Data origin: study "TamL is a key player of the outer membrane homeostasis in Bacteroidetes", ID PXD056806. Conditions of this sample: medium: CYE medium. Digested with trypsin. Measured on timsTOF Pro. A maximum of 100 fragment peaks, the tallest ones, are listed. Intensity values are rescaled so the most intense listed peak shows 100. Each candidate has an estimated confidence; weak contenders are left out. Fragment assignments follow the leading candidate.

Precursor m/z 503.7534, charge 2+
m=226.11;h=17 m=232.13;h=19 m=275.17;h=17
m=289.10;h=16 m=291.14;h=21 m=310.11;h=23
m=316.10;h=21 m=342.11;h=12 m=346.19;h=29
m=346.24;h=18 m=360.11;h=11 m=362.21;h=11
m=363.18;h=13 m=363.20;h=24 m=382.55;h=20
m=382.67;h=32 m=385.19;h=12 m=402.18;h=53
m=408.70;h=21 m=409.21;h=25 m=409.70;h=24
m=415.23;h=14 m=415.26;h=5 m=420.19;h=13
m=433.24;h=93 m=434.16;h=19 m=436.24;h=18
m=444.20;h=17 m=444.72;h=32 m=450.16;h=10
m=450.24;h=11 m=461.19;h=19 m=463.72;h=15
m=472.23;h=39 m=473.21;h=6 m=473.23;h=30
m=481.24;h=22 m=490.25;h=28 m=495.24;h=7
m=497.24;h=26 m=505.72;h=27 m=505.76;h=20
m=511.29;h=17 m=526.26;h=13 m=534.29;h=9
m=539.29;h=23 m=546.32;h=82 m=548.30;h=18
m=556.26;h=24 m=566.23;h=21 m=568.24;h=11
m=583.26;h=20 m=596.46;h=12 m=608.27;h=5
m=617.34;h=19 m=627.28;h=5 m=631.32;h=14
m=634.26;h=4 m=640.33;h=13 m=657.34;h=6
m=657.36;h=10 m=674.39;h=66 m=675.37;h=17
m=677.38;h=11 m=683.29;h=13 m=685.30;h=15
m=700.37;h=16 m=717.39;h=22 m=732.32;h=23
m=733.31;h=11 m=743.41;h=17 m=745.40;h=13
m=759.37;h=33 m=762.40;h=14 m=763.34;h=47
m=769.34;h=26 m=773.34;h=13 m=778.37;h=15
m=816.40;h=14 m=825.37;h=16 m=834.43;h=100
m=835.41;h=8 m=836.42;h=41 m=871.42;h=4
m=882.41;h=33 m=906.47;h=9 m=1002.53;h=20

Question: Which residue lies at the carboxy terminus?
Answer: Lysine, K.

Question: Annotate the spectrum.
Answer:
  362.21 y3 +QSK
  433.24 y4 +A
  546.32 y5 +L
  674.39 y6 +Q
  834.43 y7 +C(+57.02)
  461.19 b4
  415.23 y4-H2O
  657.36 y6-NH3
  816.40 y7-H2O
  408.70 y7-H2O++
  444.72 y8-NH3++
  556.26 b5-H2O
  495.24 prec-NH3++

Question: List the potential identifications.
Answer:
- TAC(+57.02)QLAQSK	near certain, 99%

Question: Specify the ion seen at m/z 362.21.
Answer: Identity of m/z 362.21: y3 - the last 3 residues (QSK), charge 1+.

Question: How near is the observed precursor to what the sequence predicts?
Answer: theoretical_mz=503.7529; error=+0.9 ppm.

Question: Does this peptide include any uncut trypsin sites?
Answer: Zero.

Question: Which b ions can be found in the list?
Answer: b4.